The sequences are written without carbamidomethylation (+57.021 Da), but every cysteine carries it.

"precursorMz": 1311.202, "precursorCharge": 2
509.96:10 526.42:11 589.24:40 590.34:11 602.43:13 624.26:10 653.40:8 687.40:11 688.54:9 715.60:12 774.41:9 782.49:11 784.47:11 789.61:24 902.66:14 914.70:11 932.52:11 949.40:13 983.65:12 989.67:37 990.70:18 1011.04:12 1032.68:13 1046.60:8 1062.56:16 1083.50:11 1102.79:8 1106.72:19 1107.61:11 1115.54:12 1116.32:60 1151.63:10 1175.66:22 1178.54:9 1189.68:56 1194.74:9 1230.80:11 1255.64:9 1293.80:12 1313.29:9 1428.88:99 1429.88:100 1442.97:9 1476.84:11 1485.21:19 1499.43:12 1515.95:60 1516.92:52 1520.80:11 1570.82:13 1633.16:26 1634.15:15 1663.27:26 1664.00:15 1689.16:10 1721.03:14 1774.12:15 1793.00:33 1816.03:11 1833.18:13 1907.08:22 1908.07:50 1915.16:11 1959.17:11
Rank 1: LMFPILDEFSPTQLSLTVTELAR, probability 99%
Mods: none
Monoisotopic mass: 2620.3822 Da
Backbone bonds with an ion: 10 of 22
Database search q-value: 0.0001
Precursor neutral mass: 2620.389 Da
Order not shown by the fragments: L1-I5, D7-F9, P11-T12, V18-R23
Assignments:
509.96:10(unassigned) 526.42:11(unassigned) 589.24:40(unassigned) 590.34:11(unassigned) 602.43:13(b_5) 624.26:10(unassigned) 653.40:8(unassigned) 687.40:11(unassigned) 688.54:9(y_6) 715.60:12(b_6) 774.41:9(unassigned) 782.49:11(unassigned) 784.47:11(unassigned) 789.61:24(y_7) 902.66:14(y_8) 914.70:11(unassigned) 932.52:11(unassigned) 949.40:13(unassigned) 983.65:12(unassigned) 989.67:37(y_9) 990.70:18(y_9 isotope) 1011.04:12(unassigned) 1032.68:13(unassigned) 1046.60:8(unassigned) 1062.56:16(unassigned) 1083.50:11(unassigned) 1102.79:8(y_10) 1106.72:19(b_9) 1107.61:11(b_9 isotope) 1115.54:12(unassigned) 1116.32:60(unassigned) 1151.63:10(unassigned) 1175.66:22(b_10-H2O) 1178.54:9(unassigned) 1189.68:56(unassigned) 1194.74:9(unassigned) 1230.80:11(y_11) 1255.64:9(unassigned) 1293.80:12(unassigned) 1313.29:9(unassigned) 1428.88:99(y_13) 1429.88:100(y_13 isotope) 1442.97:9(unassigned) 1476.84:11(unassigned) 1485.21:19(unassigned) 1499.43:12(unassigned) 1515.95:60(y_14) 1516.92:52(y_14 isotope) 1520.80:11(unassigned) 1570.82:13(unassigned) 1633.16:26(unassigned) 1634.15:15(unassigned) 1663.27:26(unassigned) 1664.00:15(unassigned) 1689.16:10(unassigned) 1721.03:14(unassigned) 1774.12:15(unassigned) 1793.00:33(unassigned) 1816.03:11(b_16-NH3) 1833.18:13(b_16) 1907.08:22(y_17) 1908.07:50(unassigned) 1915.16:11(unassigned) 1959.17:11(unassigned)

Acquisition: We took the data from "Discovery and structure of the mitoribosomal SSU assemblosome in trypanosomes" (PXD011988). Derived from Trypanosoma brucei brucei TREU927. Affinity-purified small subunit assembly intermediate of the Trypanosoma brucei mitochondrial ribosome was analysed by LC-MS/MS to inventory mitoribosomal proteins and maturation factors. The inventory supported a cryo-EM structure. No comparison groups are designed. enzyme=trypsin. Acquired on LTQ Orbitrap Elite. MS2 resolution: low (0.5 m/z tolerance).